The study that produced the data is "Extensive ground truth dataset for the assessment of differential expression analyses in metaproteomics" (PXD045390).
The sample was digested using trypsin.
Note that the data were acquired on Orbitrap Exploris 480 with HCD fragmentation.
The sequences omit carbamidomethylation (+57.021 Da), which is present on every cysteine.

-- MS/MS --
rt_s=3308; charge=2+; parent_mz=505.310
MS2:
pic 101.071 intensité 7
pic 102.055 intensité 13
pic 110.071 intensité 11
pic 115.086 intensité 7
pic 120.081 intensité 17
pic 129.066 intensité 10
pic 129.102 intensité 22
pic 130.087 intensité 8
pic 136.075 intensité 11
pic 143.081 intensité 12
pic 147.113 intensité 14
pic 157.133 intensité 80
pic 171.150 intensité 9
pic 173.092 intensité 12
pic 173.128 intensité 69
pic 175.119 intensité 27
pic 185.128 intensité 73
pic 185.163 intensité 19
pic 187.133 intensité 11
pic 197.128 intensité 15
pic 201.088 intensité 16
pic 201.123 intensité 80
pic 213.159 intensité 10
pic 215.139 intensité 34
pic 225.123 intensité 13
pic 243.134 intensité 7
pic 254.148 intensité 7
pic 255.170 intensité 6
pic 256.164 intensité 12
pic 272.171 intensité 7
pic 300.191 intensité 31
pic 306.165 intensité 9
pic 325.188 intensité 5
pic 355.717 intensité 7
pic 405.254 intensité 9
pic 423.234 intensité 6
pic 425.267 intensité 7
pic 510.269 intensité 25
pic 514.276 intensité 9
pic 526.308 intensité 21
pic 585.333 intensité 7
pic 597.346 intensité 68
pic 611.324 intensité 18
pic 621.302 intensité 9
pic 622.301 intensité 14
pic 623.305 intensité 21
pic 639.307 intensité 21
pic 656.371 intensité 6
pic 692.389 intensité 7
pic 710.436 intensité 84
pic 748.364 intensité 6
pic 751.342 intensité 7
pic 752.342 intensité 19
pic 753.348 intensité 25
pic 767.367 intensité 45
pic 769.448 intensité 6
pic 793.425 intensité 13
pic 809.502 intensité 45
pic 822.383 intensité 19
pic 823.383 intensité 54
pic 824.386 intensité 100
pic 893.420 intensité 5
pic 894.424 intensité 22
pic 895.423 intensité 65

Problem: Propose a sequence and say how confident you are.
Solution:
#1 SLVIATHIR: 99%

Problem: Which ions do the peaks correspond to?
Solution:
175.119,y1
425.267,y3
526.308,y4
597.346,y5
710.436,y6
355.717,y6^2
809.502,y7
405.254,y7^2
201.123,b2
300.191,b3
173.128,a2
110.071,H immonium
Probably co-isolated: ELGAESTFR, 2+, precursor 505.25. Ions: b2 243.134, y3 423.234, y4 510.269, y5 639.307, y7 767.367